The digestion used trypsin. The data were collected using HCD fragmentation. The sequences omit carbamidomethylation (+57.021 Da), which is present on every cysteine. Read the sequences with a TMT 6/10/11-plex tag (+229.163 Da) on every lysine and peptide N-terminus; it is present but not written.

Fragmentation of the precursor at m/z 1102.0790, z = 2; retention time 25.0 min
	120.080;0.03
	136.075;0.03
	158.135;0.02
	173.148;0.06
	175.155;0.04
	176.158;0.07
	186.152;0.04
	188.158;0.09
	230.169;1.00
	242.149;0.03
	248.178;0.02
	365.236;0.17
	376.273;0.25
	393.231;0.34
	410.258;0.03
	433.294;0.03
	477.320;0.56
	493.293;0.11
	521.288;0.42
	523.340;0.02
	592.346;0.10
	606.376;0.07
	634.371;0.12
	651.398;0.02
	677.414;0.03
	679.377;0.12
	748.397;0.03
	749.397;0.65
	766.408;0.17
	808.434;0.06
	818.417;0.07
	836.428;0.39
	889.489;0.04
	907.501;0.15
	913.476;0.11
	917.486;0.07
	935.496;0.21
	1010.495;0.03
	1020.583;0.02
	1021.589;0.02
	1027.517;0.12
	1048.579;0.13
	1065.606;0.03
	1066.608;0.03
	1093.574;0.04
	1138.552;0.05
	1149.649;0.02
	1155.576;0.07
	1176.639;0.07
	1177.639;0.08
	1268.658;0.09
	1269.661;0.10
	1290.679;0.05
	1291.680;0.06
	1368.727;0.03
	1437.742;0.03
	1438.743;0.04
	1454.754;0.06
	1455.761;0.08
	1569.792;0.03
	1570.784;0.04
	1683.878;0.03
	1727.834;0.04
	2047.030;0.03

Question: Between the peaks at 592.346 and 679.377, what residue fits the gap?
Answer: Peak-to-peak difference 87.031; matches serine (S), residue mass 87.032.

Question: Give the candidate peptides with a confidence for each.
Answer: YQLDSVLQNFSSDTK [99%]

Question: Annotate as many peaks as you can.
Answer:
ion	m/z
intact tag	230.169
b4	749.397
y2	477.320
b2	521.288
b5	836.428
b1	393.231
y1	376.273
b6	935.496
a1	365.236
y5	766.408
a6	907.501
b7	1048.579
y4	679.377
b3	634.371
y7	1027.517
a2	493.293
y6	913.476
y9 M+1	1269.661
y3	592.346
y9	1268.658
b8 M+1	1177.639
y11 M+1	1455.761
y8	1155.576
b6-H2O	917.486
b5-H2O	818.417
b8	1176.639
a3	606.376
b9 M+1	1291.680
a5	808.434
y11	1454.754
b9	1290.679
y8-NH3	1138.552
y12 M+1	1570.784
b10 M+1	1438.743
prec-NH3++	1093.574
internal-QL	242.149
imm F	120.080
y7-NH3	1010.495
imm Y	136.075
y5-H2O	748.397
y12	1569.792
b10	1437.742
a7 M+1	1021.589
a7	1020.583